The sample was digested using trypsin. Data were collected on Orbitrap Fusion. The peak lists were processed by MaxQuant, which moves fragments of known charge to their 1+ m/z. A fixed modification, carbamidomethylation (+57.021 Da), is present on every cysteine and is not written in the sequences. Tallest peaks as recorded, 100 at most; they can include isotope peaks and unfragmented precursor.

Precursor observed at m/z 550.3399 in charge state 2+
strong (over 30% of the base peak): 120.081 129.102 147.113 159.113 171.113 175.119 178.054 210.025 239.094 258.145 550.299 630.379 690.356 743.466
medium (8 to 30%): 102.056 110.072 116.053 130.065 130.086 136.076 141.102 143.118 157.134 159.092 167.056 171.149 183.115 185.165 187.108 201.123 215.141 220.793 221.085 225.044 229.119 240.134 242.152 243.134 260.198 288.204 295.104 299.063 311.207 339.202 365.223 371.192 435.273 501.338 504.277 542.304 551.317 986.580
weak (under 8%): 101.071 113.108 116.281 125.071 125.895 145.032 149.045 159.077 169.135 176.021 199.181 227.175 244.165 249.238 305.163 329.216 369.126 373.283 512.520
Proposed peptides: {"LGSVIEGALLK": 0.99}
Modified residues: none
Precursor mass error: +0.4 ppm
Explained intensity: 33%
Observed mass: 1098.665 Da
Matched peaks: 743.466 y7, 630.379 y6, 171.113 b2, 129.102 y1-H2O, 147.113 y1, 258.145 b3, 501.338 y5, 240.134 b3-H2O, 986.580 y10, 371.192 internal IEGA, 143.118 a2, 242.152 internal GAL, 260.198 y2, 130.086 y1-NH3, 102.056 immonium E, 339.202 b4-H2O, 373.283 y3